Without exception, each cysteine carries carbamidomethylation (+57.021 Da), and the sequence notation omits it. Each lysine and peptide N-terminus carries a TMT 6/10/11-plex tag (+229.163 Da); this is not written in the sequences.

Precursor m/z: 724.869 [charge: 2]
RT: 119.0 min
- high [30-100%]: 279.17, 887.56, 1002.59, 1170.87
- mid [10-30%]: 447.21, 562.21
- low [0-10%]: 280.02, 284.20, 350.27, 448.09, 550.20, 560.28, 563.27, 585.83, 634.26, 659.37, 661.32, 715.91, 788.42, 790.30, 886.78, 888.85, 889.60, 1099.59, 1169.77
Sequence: GCIVEVDPAPY (confidence 0.99)
Elemental formula: C62[13C]4H102N13[15N]O20S; Protein match: 40S ribosomal protein S8 (PAPYR_8712, A0ABQ8UH82); Cleavage: one end was not made by the enzyme; Order not fixed by the main ion series: G1-C2, D7-P8, P10-Y11
Annotated peaks:
279.17 y2
350.27 y3
447.21 y4 or b2
560.28 b3
562.21 y5
563.27 y5 13C
659.37 b4
661.32 y6
715.91 parent-H2O++
788.42 b5
790.30 y7
887.56 b6
1002.59 y9
1099.59 b8

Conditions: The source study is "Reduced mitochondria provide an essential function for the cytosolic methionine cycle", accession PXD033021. Organism: Paratrimastix pyriformis. Conditions of this sample: material: cells; tmt channels: differential centrifugation subcellular fractions (LOPIT). Digested with trypsin. Mass spectrometer: Orbitrap Fusion. Fragmentation method: CID. Low-resolution MS/MS; allow 0.5 m/z on fragment masses.